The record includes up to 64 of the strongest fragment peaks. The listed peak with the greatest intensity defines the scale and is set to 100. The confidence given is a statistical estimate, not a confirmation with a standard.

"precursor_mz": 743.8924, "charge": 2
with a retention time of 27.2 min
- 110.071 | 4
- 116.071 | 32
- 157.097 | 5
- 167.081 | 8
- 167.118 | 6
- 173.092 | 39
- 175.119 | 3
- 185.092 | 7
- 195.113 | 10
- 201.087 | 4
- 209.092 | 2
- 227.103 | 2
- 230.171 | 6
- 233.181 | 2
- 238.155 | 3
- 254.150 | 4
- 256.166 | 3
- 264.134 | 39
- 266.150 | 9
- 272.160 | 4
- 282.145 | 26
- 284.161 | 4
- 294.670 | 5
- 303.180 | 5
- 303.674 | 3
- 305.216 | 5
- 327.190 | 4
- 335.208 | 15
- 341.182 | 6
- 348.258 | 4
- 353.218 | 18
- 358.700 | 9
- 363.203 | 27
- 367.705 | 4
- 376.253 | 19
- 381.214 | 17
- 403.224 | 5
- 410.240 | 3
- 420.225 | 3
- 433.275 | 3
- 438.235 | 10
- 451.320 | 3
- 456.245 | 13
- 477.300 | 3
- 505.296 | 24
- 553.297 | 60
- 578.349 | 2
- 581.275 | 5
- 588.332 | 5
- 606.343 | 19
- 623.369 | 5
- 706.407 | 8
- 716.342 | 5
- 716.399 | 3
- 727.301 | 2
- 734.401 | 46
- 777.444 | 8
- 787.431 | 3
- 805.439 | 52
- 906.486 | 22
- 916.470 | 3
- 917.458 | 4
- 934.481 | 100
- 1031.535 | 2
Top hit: [+304.2071]-AETQAEPPSVGP, confident, 99%
Modified residues: a TMTpro tag on the N-terminus; Theoretical neutral mass: 1485.7636 Da; Mass error: +4.5 ppm; From protein: Conserved oligomeric Golgi complex subunit 8 (COG8, Q96MW5); Protein's organism: Homo sapiens; Residues whose order the peaks leave open: P8-S9
What each peak is: y(1) 116.071, int(VG) 157.097, int(PS-H2O) 167.081, int(PP-CO) 167.118, y(2) 173.092, int(PS) 185.092, int(PP) 195.113, int(AE) 201.087, int(EP-H2O) 209.092, int(EP) 227.103, y(3)-H2O 254.150, int(PPS-H2O) 264.134, int(PSV-H2O) 266.150, y(3) 272.160, int(PPS) 282.145, int(PSV) 284.161, tag ion 305.216, y(4)-H2O 341.182, a(1) 348.258, b(1) 376.253, int(PPSV) 381.214, y(5)-H2O 438.235, y(5) 456.245, a(2) 477.300, b(2) 505.296, y(6) 553.297, a(3) 578.349, b(3)-H2O 588.332, b(3) 606.343, a(4) 706.407, b(4) 734.401, a(5) 777.444, b(5)-H2O 787.431, b(5) 805.439, a(6) 906.486, b(6)-H2O 916.470, b(6)-NH3 917.458, b(6) 934.481, b(7) 1031.535

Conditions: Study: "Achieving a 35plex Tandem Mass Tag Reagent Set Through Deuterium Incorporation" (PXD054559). The sample under study is from Homo sapiens. Conditions of this sample: material: cells. The enzyme used for digestion was trypsin. Fragmentation was done with HCD.